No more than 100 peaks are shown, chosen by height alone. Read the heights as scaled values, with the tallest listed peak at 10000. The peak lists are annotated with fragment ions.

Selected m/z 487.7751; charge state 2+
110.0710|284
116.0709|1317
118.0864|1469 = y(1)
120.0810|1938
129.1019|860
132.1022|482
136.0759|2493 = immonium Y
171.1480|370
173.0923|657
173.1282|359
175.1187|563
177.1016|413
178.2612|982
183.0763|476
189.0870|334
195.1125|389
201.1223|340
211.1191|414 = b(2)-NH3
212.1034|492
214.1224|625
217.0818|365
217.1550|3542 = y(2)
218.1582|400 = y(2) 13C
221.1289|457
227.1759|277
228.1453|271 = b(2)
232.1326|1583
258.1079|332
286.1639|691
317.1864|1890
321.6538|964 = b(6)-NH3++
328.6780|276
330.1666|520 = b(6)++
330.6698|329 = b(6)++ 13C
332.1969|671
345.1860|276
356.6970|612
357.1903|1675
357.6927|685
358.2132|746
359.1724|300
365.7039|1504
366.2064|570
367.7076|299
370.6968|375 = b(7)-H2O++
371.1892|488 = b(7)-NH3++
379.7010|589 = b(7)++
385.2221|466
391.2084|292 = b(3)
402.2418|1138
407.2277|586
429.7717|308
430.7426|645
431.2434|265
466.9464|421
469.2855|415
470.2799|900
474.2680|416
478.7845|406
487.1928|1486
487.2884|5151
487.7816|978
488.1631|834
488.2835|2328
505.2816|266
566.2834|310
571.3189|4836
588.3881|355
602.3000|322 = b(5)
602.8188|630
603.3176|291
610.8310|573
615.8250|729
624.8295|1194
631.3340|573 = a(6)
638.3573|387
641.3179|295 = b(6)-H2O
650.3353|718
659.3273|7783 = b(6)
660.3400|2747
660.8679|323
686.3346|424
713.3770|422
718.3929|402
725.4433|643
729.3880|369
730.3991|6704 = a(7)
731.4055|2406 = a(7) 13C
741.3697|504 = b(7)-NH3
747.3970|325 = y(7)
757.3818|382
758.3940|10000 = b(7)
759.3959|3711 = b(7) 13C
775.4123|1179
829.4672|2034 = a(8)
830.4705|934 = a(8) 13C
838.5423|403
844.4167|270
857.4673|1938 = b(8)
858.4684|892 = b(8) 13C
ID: ARYPNGVVV
Match confidence: 99%
Runners-up: none found
PTMs: none
Chemical formula: C44H71N13O12
Monoisotopic mass: 973.5345 Da
Mass error: +1.2 ppm
Backbone bonds with an ion: 6 of 8
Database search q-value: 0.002

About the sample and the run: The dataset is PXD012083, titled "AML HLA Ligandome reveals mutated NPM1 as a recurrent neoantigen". The sample comes from Homo sapiens. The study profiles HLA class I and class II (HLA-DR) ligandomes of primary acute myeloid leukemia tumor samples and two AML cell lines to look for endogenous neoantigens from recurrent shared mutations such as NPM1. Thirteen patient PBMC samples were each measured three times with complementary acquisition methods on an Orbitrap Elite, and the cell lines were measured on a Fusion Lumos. Sample details: clinical group: acute myeloid leukemia; extract: HLA-bound peptides (immunoprecipitation). Undigested sample; no protease applied. Fragmentation used: HCD.